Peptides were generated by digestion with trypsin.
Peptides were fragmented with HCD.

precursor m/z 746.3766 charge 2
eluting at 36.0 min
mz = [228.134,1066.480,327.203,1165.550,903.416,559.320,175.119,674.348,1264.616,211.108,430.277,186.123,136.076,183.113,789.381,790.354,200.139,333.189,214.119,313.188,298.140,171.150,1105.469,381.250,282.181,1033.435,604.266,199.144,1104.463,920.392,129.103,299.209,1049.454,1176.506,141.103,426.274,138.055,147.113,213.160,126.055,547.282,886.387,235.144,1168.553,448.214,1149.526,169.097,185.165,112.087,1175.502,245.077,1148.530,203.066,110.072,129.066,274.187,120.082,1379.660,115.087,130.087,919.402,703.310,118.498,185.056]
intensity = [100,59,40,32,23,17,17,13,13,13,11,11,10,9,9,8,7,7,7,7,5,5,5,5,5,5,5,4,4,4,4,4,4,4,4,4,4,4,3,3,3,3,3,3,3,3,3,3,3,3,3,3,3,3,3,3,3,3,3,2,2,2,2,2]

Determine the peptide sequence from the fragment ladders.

Precursor record: m/z 746.3766 | charge 2+ | neutral mass 1490.739 Da.

y ions in order from the C-terminus, measured from water plus a proton (19.018):
y1 175.119: +156.101 = R
y2 274.187: +99.068 = V
y ion 430.277: +156.090 = a mass that would fit R, or G + V
y ion 559.320: +129.043 = E
y ion 674.348: +115.028 = D
y ion 789.381: +115.033 = D
y ion 903.416: +114.035 = N
y ion 1066.480: +163.064 = Y
y ion 1165.550: +99.070 = V
y ion 1264.616: +99.066 = V
Step from the last y ion to MH+: 227.13 = a mass that would fit A + R, or L/I + N, or Q + V

The b ions, taken from the N-terminus, build up from a proton (1.007):
b2 228.134: +227.127 = a mass that would fit A + R, or L/I + N, or Q + V
b3 327.203: +99.069 = V
b4 426.274: +99.071 = V

Combined: [227.127]VVYNDDE[156.090]VR. These steps give only the mass of each gap.

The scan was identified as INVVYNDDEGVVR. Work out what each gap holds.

227.127 = IN (calculated 227.127)
156.090 = GV (calculated 156.090)
Total: 1490.737 Da calculated, 1490.739 Da from the precursor.

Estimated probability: 99%
Annotation: b2 (228.13), y9 (1066.48), b3 (327.20), y10 (1165.55), y8 (903.42), y5 (559.32), y1 (175.12), y6 (674.35), y11 (1264.62), b2-17 (211.11), y4 (430.28), internal NV-28 (186.12), immonium Y (136.08), y7 (789.38), a2 (200.14), internal NV (214.12), internal NVV (313.19), internal VV-28 (171.15), internal VV (199.14), a3 (299.21), y9-17 (1049.45), b4 (426.27), y8-17 (886.39), y10-17+i (1149.53), immonium R-17 (112.09), internal DE (245.08), y10-17 (1148.53), y2 (274.19)